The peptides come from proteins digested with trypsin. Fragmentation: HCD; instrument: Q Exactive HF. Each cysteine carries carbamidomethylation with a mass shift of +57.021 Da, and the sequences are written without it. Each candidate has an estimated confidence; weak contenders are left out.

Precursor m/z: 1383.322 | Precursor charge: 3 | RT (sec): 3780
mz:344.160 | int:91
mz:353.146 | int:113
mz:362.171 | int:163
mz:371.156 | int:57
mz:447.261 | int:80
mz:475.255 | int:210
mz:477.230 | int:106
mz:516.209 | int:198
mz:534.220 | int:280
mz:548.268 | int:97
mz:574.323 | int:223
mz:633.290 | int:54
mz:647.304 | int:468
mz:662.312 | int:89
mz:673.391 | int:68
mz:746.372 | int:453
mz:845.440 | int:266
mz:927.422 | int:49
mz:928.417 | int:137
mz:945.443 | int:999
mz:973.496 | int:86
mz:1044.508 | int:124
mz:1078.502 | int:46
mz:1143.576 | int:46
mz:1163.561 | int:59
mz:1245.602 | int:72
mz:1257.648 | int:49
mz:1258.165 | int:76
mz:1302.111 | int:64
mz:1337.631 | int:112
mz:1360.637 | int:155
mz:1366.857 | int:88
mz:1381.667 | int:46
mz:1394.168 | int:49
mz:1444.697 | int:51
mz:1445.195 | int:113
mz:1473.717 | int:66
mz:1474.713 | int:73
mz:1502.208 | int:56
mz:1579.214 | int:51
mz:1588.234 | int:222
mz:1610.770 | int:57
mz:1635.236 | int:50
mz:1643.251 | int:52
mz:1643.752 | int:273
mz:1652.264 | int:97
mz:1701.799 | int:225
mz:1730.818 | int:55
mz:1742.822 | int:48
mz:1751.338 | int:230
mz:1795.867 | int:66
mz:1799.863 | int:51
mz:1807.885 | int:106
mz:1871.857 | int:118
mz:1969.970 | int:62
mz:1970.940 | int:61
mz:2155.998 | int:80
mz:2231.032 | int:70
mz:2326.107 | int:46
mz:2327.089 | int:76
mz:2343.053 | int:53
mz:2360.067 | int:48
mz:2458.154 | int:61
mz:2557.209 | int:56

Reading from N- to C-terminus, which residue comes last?
Lysine, K.

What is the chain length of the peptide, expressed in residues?
38 residues in total.

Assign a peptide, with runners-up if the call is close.
GDPTYIVVQGDDTIANYGINAVCTHLGCVVPWNASENK - 0.99

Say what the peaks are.
y4 (477.230) | y5 (548.268) | y6 (662.312) | y8 (945.443) | y9 (1044.508) | y10 (1143.576) | y12 (1360.637) | y13 (1473.717) | y14 (1610.770) | y16 (1871.857) | y19 (2155.998) | y19 2+ (1078.502) | y21 (2326.107) | y21 2+ (1163.561) | y23 2+ (1302.111) | y24 2+ (1337.631) | y25 2+ (1394.168) | y26 2+ (1444.697) | y27 2+ (1502.208) | y29 2+ (1588.234) | y30 2+ (1652.264) | y31 2+ (1701.799) | y32 2+ (1751.338) | y33 2+ (1807.885) | b4 (371.156) | b5 (534.220) | b6 (647.304) | b7 (746.372) | b8 (845.440) | b9 (973.496) | b14 (1474.713) | y8-NH3 (928.417) | y29-H2O 2+ (1579.214) | y30-H2O 2+ (1643.251) | y30-NH3 2+ (1643.752) | y32-NH3 2+ (1742.822) | b4-H2O (353.146) | b5-H2O (516.209) | PTY-H2O internal (344.160) | PTY internal (362.171) | PTYI internal (475.255) | PTYIV internal (574.323) | PTYIVV internal (673.391) | y26 2+ M+1 (1445.195)

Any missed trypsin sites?
Missed cleavages: none.